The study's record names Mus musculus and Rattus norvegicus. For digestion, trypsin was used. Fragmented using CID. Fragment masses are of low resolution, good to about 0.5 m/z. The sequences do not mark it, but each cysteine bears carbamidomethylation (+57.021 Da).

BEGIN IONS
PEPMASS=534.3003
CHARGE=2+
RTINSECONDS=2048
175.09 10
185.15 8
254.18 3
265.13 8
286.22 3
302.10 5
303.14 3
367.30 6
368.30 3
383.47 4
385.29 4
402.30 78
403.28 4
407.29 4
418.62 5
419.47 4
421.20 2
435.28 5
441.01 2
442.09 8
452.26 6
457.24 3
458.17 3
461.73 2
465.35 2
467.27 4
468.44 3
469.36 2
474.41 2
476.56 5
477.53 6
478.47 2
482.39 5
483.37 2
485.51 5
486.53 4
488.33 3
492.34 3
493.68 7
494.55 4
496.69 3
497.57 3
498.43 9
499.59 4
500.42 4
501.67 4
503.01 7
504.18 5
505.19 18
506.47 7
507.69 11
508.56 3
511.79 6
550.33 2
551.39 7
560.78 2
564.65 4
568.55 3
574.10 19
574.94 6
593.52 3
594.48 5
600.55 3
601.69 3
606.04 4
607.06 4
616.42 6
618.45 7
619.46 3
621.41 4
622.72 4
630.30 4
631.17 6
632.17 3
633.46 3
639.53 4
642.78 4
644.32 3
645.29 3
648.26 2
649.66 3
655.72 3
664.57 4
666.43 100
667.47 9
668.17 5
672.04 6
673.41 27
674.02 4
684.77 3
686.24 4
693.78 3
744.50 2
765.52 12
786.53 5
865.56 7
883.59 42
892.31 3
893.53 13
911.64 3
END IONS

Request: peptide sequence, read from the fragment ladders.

The precursor is at m/z 534.3003, its charge is 2+, and its neutral mass is 1066.586 Da.

The y series is read from the C-terminus and starts from water plus a proton (19.018):
y1 175.09: +156.07 = R
y3 402.30: +227.21 = a gap (could be A + R, or K/Q + V, or L/I + N, in either order)
y5 616.42: +214.12 = a gap (could be D + V, or L/I + T, in either order)
y6 673.41: +56.99 = G
y7 786.53: +113.12 = L/I
y8 883.59: +97.06 = P
Beyond the last y ion, up to the whole peptide (MH+): 184.00 = a gap (could be A + L/I, or P + S, in either order)

The b-ion series, read from the N-terminus, with a start of 1.007 (one proton):
b(n) 185.15: +184.14 = a gap (could be A + L/I, or P + S, in either order)
b(n) 452.26: +267.11 = an unassigned stretch
b(n) 551.39: +99.13 = V
b(n) 666.43: +115.04 = D
b(n) 765.52: +99.09 = V
b(n) 893.53: +128.01 = K/Q
From: last b ion; to: whole peptide (MH+ - H2O); difference: 156.05 = R

So far the sequence reads {184.14}PLGVDV(K/Q)R, with masses in place of the unread parts. L = Leu or Ile.

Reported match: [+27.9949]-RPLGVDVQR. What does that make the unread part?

184.14: [+27.9949]-R, 184.096 by calculation
The peptide's calculated mass is 1066.588 Da.

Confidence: 0.85
Labelled peaks: 666.43: b6, 402.30: y3, 883.59: y8, 673.41: y6, 893.53: b8, 765.52: b7, 175.09: y1, 667.47: b6 isotope, 265.13: b2-NH3, 185.15: b1, 551.39: b5, 616.42: y5, 367.30: a3, 452.26: b4, 786.53: y7, 435.28: b4-NH3, 403.28: y3 isotope, 254.18: a2, 286.22: y2-NH3